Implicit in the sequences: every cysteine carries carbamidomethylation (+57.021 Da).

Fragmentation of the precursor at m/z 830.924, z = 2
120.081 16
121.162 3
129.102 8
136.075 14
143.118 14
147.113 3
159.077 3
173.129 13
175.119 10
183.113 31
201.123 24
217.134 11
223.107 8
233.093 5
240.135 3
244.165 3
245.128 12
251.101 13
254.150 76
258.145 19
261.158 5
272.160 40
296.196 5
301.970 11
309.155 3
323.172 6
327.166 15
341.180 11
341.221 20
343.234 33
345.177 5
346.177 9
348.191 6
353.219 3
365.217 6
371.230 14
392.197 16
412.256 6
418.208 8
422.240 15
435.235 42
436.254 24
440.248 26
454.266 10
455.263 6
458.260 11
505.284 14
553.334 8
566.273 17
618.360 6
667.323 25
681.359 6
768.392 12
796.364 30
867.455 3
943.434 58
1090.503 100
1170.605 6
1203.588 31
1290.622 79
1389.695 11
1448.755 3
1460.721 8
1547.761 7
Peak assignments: y8 at 1090.503; y10 at 1290.622; b3-H2O at 254.150; y7 at 943.434; y3 at 435.235; b3 at 272.160; a4 at 343.234; b2-H2O at 183.113; y9 at 1203.588; y6 at 796.364; b5-H2O at 440.248; y5 at 667.323; b2 at 201.123; int(SAV) at 258.145; y4 at 566.273; immonium F at 120.081; immonium Y at 136.075; b4 at 371.230; a2 at 173.129; b5 at 458.260; y11 at 1389.695; y1 at 175.119; y12 at 1460.721; y3-NH3 at 418.208; b6-H2O at 553.334; y13 at 1547.761; int(SIF) at 348.191; int(SAVS) at 345.177; int(IF) at 261.158; int(SAV-H2O) at 240.135; b4-H2O at 353.219; int(SA) at 159.077; a3 at 244.165
Top hit: ISAVSIFFETMPYR - 0.99
Modified residues: none | Bond coverage: 12 of 13 | Observed mass: 1659.833 Da | Order not shown by the fragments: P12-Y13
Likely also present: YSIPFFLLPSHDVEVKPLEELVSPENPPK, charge 4, m/z 830.94; its peaks: y1 at 147.113; b2 at 251.101; y3 at 341.221; y4 at 455.263; y6 at 681.359; y7 at 768.392; y8 at 867.455; y13 at 1448.755

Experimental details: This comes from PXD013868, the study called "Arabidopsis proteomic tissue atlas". The sample originates from Arabidopsis thaliana. Recorded for this sample: strain: Columbia-0; genotype: wild type. The protease used was trypsin. Measured on Q Exactive HF (HCD).